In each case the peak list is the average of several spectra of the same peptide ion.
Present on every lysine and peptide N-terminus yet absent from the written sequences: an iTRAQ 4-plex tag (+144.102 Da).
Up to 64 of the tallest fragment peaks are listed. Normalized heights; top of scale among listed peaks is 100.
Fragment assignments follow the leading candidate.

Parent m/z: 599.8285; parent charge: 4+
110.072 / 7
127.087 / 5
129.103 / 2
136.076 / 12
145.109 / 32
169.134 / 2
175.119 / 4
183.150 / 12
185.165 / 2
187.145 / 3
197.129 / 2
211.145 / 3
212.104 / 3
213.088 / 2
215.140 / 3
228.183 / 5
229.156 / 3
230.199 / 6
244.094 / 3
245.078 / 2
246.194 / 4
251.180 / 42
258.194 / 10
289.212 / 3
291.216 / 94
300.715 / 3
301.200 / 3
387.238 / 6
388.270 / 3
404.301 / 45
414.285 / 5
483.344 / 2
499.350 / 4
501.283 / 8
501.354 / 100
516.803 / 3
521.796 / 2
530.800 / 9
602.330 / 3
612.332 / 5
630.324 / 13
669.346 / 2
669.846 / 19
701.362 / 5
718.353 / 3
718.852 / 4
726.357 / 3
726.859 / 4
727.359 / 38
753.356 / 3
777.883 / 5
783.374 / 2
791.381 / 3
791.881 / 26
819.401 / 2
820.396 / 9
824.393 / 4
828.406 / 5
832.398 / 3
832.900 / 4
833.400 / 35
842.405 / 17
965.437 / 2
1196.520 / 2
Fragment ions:
291.216 y1
404.301 y2
501.354 y3
251.180 y3++
300.715 y4++
258.194 b1
387.238 b2
501.283 b3
630.324 b4
701.362 b5
530.800 b7++
612.332 b8++
669.846 b9++
727.359 b10++
791.881 b11++
842.405 b12++
483.344 y3-H2O
521.796 b7-H2O++
718.353 b10-H2O++
718.852 b10-NH3++
783.374 b11-NH3++
833.400 b12-H2O++
230.199 a1
602.330 a4
169.134 VP-CO internal
183.150 PL-CO internal
187.145 TI-CO internal
197.129 VP internal
211.145 PL internal
215.140 TI internal
244.094 EN internal
245.078 DE internal
136.076 Y immonium
145.109 cleaved tag
Likeliest peptide: IENEASKYDDETIVPLK
Match probability: 0.99
PTMs: only the fixed ones
Formula: C98[13C]9H174N23[15N]3O35
Cleavages seen: 15 of 16

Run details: Taxonomy: Plasmodium falciparum. Note that fragmentation was by HCD.